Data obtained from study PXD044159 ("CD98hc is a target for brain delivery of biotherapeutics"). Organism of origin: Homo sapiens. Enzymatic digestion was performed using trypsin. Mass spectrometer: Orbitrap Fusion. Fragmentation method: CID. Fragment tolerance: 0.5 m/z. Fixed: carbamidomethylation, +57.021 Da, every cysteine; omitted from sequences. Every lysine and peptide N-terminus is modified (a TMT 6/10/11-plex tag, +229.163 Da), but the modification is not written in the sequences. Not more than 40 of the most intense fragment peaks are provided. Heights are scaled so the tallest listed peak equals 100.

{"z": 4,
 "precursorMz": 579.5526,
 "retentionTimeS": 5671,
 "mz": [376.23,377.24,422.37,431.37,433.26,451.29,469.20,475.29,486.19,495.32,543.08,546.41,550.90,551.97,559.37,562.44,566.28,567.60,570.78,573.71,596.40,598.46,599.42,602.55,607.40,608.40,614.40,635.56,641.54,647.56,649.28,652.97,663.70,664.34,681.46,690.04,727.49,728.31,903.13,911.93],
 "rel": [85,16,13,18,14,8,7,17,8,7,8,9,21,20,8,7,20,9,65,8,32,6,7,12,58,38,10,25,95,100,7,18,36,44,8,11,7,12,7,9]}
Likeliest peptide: GGETSEM[+15.9949]YLIQPDSSVK
Match confidence: almost certain, 99%
Competing matches: none close
PTMs: oxidation on M7; Molecular formula: C94[13C]8H165N21[15N]2O35S; Precursor mass error: +1.9 ppm; Taxon: Homo sapiens
Marked peaks:
y1	376.23
b9++	607.40
b10++	663.70
b8++	550.90
y6++	431.37
y2	475.29
y1 M+1	377.24
b11++	728.31
y10++	690.04
b15-H2O++	911.93
y9-H2O++	599.42
y3	562.44
y4	649.28
y7++	495.32
b9-H2O++	598.46